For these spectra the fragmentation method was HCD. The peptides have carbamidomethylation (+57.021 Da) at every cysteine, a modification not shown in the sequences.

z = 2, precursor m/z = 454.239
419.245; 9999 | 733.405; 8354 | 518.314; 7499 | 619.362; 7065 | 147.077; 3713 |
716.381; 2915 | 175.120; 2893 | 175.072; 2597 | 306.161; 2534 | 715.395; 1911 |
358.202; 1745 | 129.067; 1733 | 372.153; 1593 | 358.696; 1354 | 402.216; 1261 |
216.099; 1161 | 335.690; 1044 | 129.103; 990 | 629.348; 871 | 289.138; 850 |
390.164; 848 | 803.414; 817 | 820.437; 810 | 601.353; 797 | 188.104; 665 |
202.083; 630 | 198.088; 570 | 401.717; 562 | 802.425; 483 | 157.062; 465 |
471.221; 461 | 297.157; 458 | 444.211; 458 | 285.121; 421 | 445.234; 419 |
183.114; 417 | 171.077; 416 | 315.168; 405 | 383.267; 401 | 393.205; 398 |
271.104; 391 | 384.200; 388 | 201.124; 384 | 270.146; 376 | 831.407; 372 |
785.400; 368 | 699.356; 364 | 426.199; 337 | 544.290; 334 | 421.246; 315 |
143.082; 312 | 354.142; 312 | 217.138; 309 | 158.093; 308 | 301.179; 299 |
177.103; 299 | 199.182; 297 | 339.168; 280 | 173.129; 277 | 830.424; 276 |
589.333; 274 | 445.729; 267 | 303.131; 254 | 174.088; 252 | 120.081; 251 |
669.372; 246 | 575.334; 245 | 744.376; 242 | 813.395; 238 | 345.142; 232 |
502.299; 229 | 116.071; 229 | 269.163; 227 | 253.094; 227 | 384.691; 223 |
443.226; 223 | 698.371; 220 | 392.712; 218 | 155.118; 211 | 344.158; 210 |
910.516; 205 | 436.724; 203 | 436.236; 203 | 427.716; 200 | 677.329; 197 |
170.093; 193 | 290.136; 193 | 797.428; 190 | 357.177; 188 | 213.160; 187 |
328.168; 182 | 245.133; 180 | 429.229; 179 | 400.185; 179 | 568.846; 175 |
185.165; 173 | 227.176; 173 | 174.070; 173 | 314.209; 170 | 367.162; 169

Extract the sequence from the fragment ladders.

Precursor: m/z 454.239; charge: 2+; neutral mass: 906.463 Da.

Beginning at water plus a proton (19.018), read the y ions from the C-terminus:
y1 175.120: +156.102 = R
y2 306.161: +131.041 = M
y3 419.245: +113.084 = L/I
y4 518.314: +99.069 = V
y5 619.362: +101.048 = T
y6 733.405: +114.043 = N
y7 820.437: +87.032 = S
MH+ exceeds the last y ion by 87.03, corresponding to S

With a proton (1.007) as the starting point, the b ladder from the N-terminus reads:
b2 175.072: +174.065 = possibly S + S
b4 390.164: +215.092 = a gap that could be N + T, or Q + S

The spectrum matches SSNTVLMR, whose calculated mass is 906.459 Da. The steps do not tell L from I, so the letters chosen there are not shown by the ladders.

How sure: 0.99
Fragment assignments: y1 175.120 | y2 306.161 | y3 419.245 | y4 518.314 | y5 619.362 | y6 733.405 | y7 820.437 | b2 175.072 | b4 390.164 | y1-NH3 158.093 | y3-NH3 402.216 | y5-H2O 601.353 | y5-H2O^2 301.179 | y6-H2O 715.395 | y6-NH3 716.381 | y6-H2O^2 358.202 | y6-NH3^2 358.696 | y7-H2O 802.425 | y7-NH3 803.414 | y7-H2O^2 401.717 | b2-H2O 157.062 | b3-H2O 271.104 | b4-H2O 372.153 | b5-H2O 471.221 | a2 147.077 | p-H2O^2 445.234 | p-NH3^2 445.729 | int(TV-CO) 173.129 | int(SN-CO) 174.088 | int(TV-H2O) 183.114 | int(VL-CO) 185.165 | int(NT-CO) 188.104 | int(NT-H2O) 198.088 | int(TV) 201.124 | int(SN) 202.083 | int(VL) 213.160 | int(NT) 216.099 | int(LM-CO) 217.138 | int(LM) 245.133 | int(SNT-H2O) 285.121 | int(NTV-H2O) 297.157 | int(SNT) 303.131 | int(TVL) 314.209 | int(NTV) 315.168